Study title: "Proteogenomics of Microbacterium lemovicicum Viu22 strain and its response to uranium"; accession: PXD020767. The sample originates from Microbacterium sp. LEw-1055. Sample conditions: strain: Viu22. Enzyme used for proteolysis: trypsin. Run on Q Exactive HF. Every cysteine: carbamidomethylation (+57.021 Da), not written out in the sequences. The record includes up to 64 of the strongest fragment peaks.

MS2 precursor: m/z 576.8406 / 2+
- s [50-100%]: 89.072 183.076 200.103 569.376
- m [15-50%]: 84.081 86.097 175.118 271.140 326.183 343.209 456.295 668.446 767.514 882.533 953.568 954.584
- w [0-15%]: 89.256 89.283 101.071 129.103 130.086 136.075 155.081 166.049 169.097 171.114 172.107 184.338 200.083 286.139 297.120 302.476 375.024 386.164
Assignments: 175.118: y1 | 343.209: y3 | 456.295: y4 | 569.376: y5 | 668.446: y6 | 767.514: y7 | 882.533: y8 | 953.568: y9 | 200.103: b2 | 271.140: b3 | 386.164: b4 | 326.183: y3-NH3 | 183.076: b2-NH3 | 172.107: a2 | 169.097: int PA | 286.139: int ADV | 86.097: L/I immonium | 101.071: Q immonium
First choice: AQADVVIIPAR
Reliability: confident, 99%
Error: +0.3 ppm
Matched intensity: 72%
Backbone bonds with an ion: 8 of 10
Neutral mass: 1151.667 Da
Order not fixed by the main ion series: A1-Q2, P9-A10